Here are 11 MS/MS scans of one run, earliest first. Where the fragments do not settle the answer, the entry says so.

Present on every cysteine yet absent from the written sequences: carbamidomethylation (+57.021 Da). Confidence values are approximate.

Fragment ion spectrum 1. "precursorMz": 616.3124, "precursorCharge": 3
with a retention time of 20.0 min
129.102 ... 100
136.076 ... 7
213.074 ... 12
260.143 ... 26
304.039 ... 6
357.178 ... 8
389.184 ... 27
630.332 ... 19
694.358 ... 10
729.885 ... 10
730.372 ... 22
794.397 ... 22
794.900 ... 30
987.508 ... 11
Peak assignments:
- 136.076: Imm-Y
- 260.143: b2
- 389.184: b3
- 630.332: y12^2
- 694.358: y13^2
- 729.885: y14^2
- 794.397: y15^2
- 794.900: y15^2 isotope
- 987.508: y9-NH3
Suggested sequence: MKEAQGPTPAGTSRPYR, very likely, 90%
Formula: C78H127N25O25S; Backbone bonds with an ion: 4 of 16; From protein: Uncharacterized protein (F6W70_14360, A0AAD3ZY39); Protein positions: 1-17

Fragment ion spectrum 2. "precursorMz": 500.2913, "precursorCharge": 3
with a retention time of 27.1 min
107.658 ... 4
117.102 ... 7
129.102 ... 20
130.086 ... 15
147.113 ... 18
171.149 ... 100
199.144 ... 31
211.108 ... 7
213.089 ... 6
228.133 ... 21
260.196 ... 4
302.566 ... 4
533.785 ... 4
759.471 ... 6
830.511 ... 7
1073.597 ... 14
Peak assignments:
- 129.102: y1-H2O
- 130.086: y1-NH3
- 147.113: y1
- 171.149: a2
- 199.144: b2
- 228.133: internal VQ
- 260.196: y2
- 759.471: y7
- 830.511: y8
- 1073.597: y10
Suggested sequence: VVVQNEAGTKNVIK, very likely, 90%
Formula: C65H115N19O21; Backbone bonds with an ion: 6 of 13; From protein: 30S ribosomal protein S19 (rpsS, A0ACD4B4A0); Protein positions: 19-32

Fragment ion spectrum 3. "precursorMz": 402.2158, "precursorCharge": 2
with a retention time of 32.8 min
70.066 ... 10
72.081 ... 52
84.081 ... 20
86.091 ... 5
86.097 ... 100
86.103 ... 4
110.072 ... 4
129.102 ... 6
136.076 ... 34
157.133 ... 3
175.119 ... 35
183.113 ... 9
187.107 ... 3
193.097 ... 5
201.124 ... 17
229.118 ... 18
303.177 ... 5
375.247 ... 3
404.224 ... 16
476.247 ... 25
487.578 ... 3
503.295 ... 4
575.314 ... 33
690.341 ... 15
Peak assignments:
- 72.081: Imm-V
- 86.097: Imm-L/I
- 175.119: y1
- 201.124: a2
- 229.118: b2
- 476.247: y4
- 575.314: y5
- 690.341: y6
Suggested sequence: LDVETAR, very likely, 95%
Formula: C33H58N10O13; Backbone bonds with an ion: 4 of 6

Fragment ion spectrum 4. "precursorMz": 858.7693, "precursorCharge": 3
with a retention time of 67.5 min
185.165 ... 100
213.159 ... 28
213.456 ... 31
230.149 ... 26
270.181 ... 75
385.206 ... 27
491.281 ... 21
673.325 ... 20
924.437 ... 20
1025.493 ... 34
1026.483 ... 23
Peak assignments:
- 185.165: a2
- 213.159: b2
- 230.149: internal TK
- 270.181: b3
- 385.206: internal VGLD
- 491.281: y5
- 924.437: y18^2
- 1025.493: y10
Suggested sequence: IVGLDTKPGATVEMHFQSGDSTGVK, toss-up, 60%

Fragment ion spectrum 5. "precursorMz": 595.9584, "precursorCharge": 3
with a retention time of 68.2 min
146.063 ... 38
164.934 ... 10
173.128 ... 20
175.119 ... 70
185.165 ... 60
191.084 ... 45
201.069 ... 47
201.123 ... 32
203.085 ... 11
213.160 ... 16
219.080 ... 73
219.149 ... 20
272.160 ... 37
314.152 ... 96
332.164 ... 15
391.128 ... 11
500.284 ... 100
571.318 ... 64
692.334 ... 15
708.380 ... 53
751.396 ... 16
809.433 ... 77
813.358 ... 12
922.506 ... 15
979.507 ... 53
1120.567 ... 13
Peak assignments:
- 173.128: internal SL-CO
- 175.119: y1
- 191.084: a2
- 201.069: b2-H2O
- 201.123: internal SL
- 219.080: b2
- 272.160: internal SLA
- 314.152: b3-H2O
- 332.164: b3
- 391.128: internal GADM[+15.9949]
- 500.284: y4
- 571.318: y5
- 708.380: y6
- 809.433: y7
- 922.506: y8
Suggested sequence: MSLAAGADM[+15.9949]ITHAPLDR, near certain, 99%
Formula: C74H124N22O25S2; Backbone bonds with an ion: 8 of 16; From protein: Amidohydrolase (DC432_14890, A0A2T7VZK8); Protein positions: 199-215

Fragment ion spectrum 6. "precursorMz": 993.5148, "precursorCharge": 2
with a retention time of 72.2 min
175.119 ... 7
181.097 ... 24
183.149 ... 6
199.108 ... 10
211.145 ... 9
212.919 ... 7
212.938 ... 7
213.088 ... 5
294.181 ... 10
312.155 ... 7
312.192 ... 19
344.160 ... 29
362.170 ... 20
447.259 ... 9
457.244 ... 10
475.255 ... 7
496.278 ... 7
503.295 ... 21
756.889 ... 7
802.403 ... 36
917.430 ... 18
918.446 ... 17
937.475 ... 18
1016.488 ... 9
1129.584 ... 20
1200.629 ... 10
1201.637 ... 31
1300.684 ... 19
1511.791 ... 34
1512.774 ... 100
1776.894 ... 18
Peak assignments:
- 175.119: y1
- 183.149: a2
- 211.145: b2
- 294.181: b3-H2O
- 312.155: internal PDV
- 312.192: b3
- 344.160: internal PTY-H2O
- 362.170: internal PTY
- 447.259: a4
- 457.244: b4-H2O
- 475.255: b4
- 496.278: internal PDVAL
- 503.295: y4
- 802.403: y7
- 917.430: y8
- 1016.488: y9
- 1129.584: y10
- 1200.629: y11
- 1511.791: y14
Suggested sequence: IPTYPDVALVDSPDKAER, near certain, 99%
Formula: C88H140N22O30; Backbone bonds with an ion: 10 of 17; From protein: Amidohydrolase (DC432_14890, A0A2T7VZK8); Protein positions: 129-146

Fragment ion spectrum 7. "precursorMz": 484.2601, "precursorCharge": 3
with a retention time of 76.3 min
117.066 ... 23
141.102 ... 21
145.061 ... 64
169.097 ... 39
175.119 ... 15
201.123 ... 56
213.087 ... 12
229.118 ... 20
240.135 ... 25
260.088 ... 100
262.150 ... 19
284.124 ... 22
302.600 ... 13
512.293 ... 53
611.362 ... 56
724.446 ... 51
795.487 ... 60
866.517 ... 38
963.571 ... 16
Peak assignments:
- 117.066: a2
- 141.102: internal PA-CO
- 145.061: b2
- 169.097: internal PA
- 175.119: y1
- 201.123: internal LS
- 213.087: internal DP
- 229.118: internal DI
- 240.135: internal PAA
- 260.088: b3
- 262.150: y2
- 284.124: internal DPA
- 512.293: y4
- 611.362: y5
- 724.446: y6
- 795.487: y7
- 866.517: y8
- 963.571: y9
Suggested sequence: SGDIDPAALVHLSR, near certain, 99%
Formula: C62H103N19O21; Backbone bonds with an ion: 10 of 13

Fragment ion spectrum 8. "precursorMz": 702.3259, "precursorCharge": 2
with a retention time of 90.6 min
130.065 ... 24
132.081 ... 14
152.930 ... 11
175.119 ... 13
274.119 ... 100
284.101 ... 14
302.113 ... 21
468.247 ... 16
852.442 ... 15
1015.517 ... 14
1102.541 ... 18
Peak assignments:
- 274.119: a2
- 284.101: b2-H2O
- 302.113: b2
- 468.247: y4
- 852.442: y8
- 1015.517: y9
- 1102.541: y10
Suggested sequence: DWSYDGIVAYSK, very likely, 90%
Formula: C65H90N14O21; Backbone bonds with an ion: 4 of 11

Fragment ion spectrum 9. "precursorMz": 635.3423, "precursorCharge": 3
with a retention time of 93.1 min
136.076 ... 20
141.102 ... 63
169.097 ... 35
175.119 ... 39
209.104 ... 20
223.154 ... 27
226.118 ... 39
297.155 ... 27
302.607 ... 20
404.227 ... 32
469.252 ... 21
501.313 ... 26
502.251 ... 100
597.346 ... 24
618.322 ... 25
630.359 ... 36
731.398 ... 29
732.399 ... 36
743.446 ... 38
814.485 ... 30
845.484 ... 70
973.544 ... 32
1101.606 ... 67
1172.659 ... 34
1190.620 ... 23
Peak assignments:
- 175.119: y1
- 223.154: a2
- 501.313: y5
- 502.251: b5
- 630.359: y6
- 743.446: y7
- 814.485: y8
- 1190.620: y12
Suggested sequence: HIGGHIVGMSTALEAIAAR, very likely, 90%
Formula: C82H138N26O24S; Backbone bonds with an ion: 7 of 18

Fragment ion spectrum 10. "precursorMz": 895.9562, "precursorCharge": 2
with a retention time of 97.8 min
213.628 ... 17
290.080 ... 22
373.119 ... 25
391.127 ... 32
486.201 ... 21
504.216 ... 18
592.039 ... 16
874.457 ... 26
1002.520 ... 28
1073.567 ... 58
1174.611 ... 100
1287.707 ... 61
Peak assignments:
- 290.080: b2
- 373.119: b3-H2O
- 391.127: b3
- 486.201: b4-H2O
- 504.216: b4
- 874.457: y8
- 1002.520: y9
- 1073.567: y10
- 1174.611: y11
- 1287.707: y12
Suggested sequence: CETLLTAQEASEILGR, very likely, 90%
Formula: C74H127N21O28S; Backbone bonds with an ion: 7 of 15

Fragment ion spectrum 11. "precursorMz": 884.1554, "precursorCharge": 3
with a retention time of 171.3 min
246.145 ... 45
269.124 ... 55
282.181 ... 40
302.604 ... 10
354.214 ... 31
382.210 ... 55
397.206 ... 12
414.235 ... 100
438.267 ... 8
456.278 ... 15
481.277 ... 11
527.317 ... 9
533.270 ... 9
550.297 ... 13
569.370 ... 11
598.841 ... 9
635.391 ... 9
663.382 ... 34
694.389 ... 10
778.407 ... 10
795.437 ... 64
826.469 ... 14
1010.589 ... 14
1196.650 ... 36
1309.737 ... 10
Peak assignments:
- 246.145: y2
- 269.124: internal PGN
- 282.181: internal LPA
- 382.210: internal PGNL
- 397.206: y4-NH3
- 414.235: y4
- 438.267: b5-H2O
- 456.278: b5
- 527.317: y5
- 550.297: internal PGNLPA
- 569.370: b6
- 778.407: y8-NH3
- 795.437: y8
- 826.469: b8
- 1010.589: b10
- 1196.650: b12
- 1309.737: b13
Suggested sequence: VALTALQELAADLYAGGVVPGNLPALN, very likely, 90%
Formula: C120H196N30O37; Backbone bonds with an ion: 10 of 26

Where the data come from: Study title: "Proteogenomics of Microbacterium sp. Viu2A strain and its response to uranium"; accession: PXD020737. Sampled organism(s): Microbacterium sp. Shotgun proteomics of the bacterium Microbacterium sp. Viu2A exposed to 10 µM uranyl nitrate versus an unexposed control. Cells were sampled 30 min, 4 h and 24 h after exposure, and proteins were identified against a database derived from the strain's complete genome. Conditions of this sample: strain: Viu2A. Enzyme: trypsin. These spectra were measured on Q Exactive HF.